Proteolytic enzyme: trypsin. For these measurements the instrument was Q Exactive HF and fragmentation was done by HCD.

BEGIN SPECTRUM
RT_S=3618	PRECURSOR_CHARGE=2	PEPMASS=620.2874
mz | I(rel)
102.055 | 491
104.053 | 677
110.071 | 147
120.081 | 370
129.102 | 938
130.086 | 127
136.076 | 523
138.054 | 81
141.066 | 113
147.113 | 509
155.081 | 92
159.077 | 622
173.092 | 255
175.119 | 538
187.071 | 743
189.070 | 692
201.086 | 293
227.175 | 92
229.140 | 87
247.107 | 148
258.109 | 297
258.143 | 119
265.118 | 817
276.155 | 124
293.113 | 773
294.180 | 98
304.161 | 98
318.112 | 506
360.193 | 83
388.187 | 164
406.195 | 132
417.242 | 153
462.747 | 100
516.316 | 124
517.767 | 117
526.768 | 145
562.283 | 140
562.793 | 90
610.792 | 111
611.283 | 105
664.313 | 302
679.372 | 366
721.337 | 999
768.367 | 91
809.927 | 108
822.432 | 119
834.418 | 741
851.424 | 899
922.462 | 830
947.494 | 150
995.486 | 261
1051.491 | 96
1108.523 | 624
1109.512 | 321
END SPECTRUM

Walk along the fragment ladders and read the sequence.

A precursor at m/z 620.2874 with charge 2+ means a neutral mass of 1238.560 Da.

y series, read from the C-terminus, beginning at water plus a proton (19.018):
y1 175.119: +156.101 = R
y2 304.161: +129.042 = E
y3 417.242: +113.081 = L/I
y4 516.316: +99.074 = V
y5 679.372: +163.056 = Y
y7 851.424: +172.052 = possibly D + G (order not shown)
y8 922.462: +71.038 = A
y9 1051.491: +129.029 = E
y10 1108.523: +57.032 = G
Final y -> MH+: 131.04 = M

The b ions, taken from the N-terminus, build up from a proton (1.007):
b2 189.070: +188.063 = possibly G + M, or S + T (order not shown)
b3 318.112: +129.042 = E

Partial sequence: MGEA(172.052 Da)YVLER. L stands for leucine or isoleucine, which have the same mass.

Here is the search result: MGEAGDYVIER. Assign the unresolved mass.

The gap of 172.052 is GD, calculated 172.048.
The peptide's calculated mass is 1238.560 Da.

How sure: 0.99
Annotated peaks: 175.119 (y1), 304.161 (y2), 417.242 (y3), 516.316 (y4), 679.372 (y5), 851.424 (y7), 922.462 (y8), 1051.491 (y9), 1108.523 (y10), 189.070 (b2), 318.112 (b3), 611.283 (parent-18^2), 258.109 (int(GEA)), 102.055 (imm. E), 104.053 (imm. M), 136.076 (imm. Y)